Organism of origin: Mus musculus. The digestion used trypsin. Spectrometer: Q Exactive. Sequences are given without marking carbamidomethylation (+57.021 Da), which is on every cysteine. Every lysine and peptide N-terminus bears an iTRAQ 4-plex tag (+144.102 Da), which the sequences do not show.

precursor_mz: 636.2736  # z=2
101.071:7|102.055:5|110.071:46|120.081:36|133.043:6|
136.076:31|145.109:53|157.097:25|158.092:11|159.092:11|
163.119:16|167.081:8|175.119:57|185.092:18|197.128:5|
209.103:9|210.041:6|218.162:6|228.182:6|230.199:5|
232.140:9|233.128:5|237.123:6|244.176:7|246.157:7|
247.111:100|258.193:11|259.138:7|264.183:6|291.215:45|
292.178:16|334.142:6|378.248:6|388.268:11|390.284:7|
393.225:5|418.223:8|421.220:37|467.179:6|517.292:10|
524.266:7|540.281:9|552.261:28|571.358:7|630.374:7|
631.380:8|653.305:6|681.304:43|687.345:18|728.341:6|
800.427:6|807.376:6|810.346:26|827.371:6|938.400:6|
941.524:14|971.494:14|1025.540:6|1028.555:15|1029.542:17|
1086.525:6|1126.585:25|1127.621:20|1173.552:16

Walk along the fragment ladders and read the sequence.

Neutral precursor mass: 1270.533 Da, from m/z 636.2736 at charge 2+.

b series read N-terminus first; origin at a proton (1.007):
b1 292.178: +291.171 = F with the terminal +144.10
b2 421.220: +129.042 = E
b3 552.261: +131.041 = M
b4 681.304: +129.043 = E
b5 810.346: +129.042 = E
b6 938.400: +128.054 = Q
Final b -> MH+ less water: 315.13 = a gap consistent with E + W

That gives FEMEEQ<315.13>; these steps do not settle the rest.

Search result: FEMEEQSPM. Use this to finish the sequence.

SPM accounts for the 315.13 gap (calc. 315.125).
The peptide's calculated mass is 1270.533 Da.

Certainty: 99%
Fragment ions:
101.071	imm(Q)
102.055	imm(E)
120.081	imm(F)
145.109	cleaved tag
247.111	y2
264.183	a1
292.178	b1
334.142	y3
393.225	a2
421.220	b2
524.266	a3
552.261	b3
653.305	a4
681.304	b4
810.346	b5
938.400	b6